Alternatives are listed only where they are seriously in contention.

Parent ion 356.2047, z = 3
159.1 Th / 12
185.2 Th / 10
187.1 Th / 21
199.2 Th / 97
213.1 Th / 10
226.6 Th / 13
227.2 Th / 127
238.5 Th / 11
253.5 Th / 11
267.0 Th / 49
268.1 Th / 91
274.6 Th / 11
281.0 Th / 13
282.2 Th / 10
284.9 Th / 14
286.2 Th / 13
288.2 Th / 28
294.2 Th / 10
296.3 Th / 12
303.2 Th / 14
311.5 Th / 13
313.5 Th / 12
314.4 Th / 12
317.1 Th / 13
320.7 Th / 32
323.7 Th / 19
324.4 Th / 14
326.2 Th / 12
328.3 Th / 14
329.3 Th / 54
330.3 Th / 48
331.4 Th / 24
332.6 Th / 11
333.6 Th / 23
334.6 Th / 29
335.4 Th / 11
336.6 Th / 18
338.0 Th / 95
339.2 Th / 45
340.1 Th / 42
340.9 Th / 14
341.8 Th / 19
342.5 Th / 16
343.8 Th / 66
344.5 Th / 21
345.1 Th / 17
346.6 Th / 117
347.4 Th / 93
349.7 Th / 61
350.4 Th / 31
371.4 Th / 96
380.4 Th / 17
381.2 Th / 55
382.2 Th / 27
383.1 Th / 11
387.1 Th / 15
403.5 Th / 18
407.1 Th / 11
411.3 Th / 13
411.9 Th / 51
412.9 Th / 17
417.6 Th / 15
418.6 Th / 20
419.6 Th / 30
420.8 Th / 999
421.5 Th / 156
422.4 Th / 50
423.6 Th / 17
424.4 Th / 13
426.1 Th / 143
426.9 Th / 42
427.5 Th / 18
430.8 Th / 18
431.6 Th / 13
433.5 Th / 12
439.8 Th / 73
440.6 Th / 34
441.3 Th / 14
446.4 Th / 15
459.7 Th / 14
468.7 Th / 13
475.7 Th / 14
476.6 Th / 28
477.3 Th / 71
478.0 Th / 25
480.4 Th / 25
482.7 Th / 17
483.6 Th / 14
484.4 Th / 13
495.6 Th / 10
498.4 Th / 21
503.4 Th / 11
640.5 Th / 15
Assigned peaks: 320.7 y6++, 371.4 y7++, 420.8 y8++, 477.3 y9++, 227.2 b2, 199.2 a2
Suggested sequence: LLVTAAEHGR (very high, 99%)
Modifications: none
Elemental formula: C46H79N15O14
Monoisotopic mass: 1065.5931 Da
Backbone bonds with an ion: 4 of 9
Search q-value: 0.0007
Order not fixed by the main ion series: A5-R10

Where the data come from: The study's record names Bathymodiolus thermophilus and Bathymodiolus azoricus. Recorded for this sample: material: gill tissue. The peptides come from proteins digested with trypsin. Fragment tolerance: 0.5 m/z.